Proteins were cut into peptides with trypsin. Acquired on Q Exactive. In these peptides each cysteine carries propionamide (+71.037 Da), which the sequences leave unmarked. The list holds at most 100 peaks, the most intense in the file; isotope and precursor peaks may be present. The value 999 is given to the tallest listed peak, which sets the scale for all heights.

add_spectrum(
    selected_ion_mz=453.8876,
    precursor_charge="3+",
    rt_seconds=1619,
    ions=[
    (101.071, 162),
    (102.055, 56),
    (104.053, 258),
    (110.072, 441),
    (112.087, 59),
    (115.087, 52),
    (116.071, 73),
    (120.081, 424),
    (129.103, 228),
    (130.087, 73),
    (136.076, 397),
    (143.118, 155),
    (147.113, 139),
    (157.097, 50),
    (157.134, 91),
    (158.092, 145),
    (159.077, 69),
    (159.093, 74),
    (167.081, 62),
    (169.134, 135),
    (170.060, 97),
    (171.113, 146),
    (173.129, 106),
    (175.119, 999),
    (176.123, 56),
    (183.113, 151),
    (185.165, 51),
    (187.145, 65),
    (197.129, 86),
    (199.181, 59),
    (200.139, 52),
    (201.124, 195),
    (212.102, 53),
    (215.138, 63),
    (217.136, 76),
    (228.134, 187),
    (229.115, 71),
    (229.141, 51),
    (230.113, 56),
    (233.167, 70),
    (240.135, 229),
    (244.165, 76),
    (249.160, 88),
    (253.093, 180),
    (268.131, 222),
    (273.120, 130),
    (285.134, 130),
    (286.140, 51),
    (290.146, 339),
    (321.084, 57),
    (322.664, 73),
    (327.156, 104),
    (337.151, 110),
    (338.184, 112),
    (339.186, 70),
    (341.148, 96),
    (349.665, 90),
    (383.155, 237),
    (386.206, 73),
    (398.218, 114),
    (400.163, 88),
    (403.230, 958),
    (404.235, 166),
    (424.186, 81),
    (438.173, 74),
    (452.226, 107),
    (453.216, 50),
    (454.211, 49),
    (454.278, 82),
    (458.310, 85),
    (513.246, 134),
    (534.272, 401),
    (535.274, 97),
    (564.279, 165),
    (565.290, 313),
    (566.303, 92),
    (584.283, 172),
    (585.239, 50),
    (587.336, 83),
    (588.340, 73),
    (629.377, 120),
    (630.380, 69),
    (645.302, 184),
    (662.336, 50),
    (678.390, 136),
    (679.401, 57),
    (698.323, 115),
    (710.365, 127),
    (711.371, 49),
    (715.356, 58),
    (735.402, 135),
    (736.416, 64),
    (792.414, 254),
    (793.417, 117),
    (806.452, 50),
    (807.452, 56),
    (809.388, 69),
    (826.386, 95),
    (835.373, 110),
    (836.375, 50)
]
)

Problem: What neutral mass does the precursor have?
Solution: The neutral mass is 1358.641 Da, from (m/z − 1.00728) × 3.

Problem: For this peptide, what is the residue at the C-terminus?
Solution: Arginine (R)

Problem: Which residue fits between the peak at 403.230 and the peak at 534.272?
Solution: The observed gap, 131.042, agrees with the residue mass of methionine (M), 131.040.

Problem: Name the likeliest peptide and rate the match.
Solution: LFHDANQMLDR
Match probability: 99%

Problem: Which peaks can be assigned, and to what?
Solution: 175.119 y1; 290.146 y2; 403.230 y3; 534.272 y4; 662.336 y5; 398.218 b3; 513.246 b4; 584.283 b5; 698.323 b6; 349.665 b6²⁺; 826.386 b7; 158.092 y1-NH3; 273.120 y2-NH3; 386.206 y3-NH3; 645.302 y5-NH3; 322.664 y5-H2O²⁺; 233.167 a2; 253.093 int(HD); 285.134 int(FH); 400.163 int(FHD); 438.173 int(HDAN); 101.071 imm(Q); 104.053 imm(M); 110.072 imm(H); 112.087 imm(R-NH3); 120.081 imm(F); 176.123 y1 M+1; 286.140 int(FH) M+1; 404.235 y3 M+1; 535.274 y4 M+1

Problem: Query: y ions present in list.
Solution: y1, y2, y3, y4 and y5.

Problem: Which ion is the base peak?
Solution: Assignment for m/z 175.119: y1, i.e. the last residue (R), charge 1+.

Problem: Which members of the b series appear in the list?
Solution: b3, b4, b5, b6 and b7.